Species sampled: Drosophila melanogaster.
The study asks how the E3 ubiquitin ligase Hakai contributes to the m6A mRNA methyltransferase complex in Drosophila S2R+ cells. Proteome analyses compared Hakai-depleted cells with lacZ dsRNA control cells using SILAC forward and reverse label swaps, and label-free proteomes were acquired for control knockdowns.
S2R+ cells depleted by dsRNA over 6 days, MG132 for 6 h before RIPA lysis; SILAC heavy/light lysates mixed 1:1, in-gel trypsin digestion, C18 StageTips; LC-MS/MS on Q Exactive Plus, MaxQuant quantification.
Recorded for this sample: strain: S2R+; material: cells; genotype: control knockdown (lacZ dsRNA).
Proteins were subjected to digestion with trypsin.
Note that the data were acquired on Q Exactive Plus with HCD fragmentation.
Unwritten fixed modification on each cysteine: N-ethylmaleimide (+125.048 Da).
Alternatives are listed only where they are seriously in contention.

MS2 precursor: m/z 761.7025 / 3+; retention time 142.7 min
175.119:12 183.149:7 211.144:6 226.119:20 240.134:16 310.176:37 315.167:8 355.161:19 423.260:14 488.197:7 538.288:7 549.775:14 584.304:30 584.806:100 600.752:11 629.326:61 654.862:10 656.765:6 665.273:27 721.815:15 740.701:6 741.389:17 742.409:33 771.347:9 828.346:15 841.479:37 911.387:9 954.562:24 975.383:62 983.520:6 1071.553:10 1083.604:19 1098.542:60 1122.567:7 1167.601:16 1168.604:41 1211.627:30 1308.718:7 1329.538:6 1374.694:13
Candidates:
* RPNEDSEM(+15.99)PQELVIPELDR (90%)
Calculated monoisotopic mass: 2282.0849 Da
Mass error: +0.3 ppm
Share of listed intensity explained: 50%
Backbone bonds with an ion: 8 of 18
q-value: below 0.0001
Protein's organism: Drosophila melanogaster
Observed mass: 2282.086 Da
Order not shown by the fragments: R1-E7, P9-Q10, P15-D18
Interpreted peaks:
  175.119 y1
  183.149 internal-IP-CO
  211.144 internal-IP
  226.119 internal-PQ
  315.167 y5++
  355.161 internal-PQE
  488.197 b8++
  600.752 b10++
  629.326 y5
  654.862 y11++
  656.765 b11-NH3++
  665.273 b11++
  721.815 b12++
  742.409 y6
  771.347 b13++
  828.346 b7
  841.479 y7
  911.387 b8-CH4SO
  954.562 y8
  975.383 b8
  1083.604 y9
  1308.718 y11
  1329.538 b11